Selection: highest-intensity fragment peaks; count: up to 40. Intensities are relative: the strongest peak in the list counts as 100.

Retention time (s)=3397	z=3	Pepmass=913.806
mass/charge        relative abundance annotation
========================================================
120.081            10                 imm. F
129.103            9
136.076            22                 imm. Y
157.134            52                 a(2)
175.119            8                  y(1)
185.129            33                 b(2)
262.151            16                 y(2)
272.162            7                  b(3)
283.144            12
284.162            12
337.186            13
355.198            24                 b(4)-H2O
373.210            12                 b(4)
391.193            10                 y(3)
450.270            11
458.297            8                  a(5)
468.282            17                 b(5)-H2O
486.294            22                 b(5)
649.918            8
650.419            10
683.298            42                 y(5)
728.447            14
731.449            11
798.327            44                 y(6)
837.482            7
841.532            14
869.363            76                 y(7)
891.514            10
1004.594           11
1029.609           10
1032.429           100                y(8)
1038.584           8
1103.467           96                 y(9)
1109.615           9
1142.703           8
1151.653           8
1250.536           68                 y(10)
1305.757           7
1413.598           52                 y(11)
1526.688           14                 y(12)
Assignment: AISTLLKKNMLLYFAYADYEESR, very high
Formula: C126H195N29O37S
Bonds covered: 15 of 22
Neutral mass: 2738.396 Da
Order taken from the database: A1-I2, L6-L11, Y19-E20

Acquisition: Sample organism: Homo sapiens. The digest was prepared with trypsin. Fragmentation mode: HCD.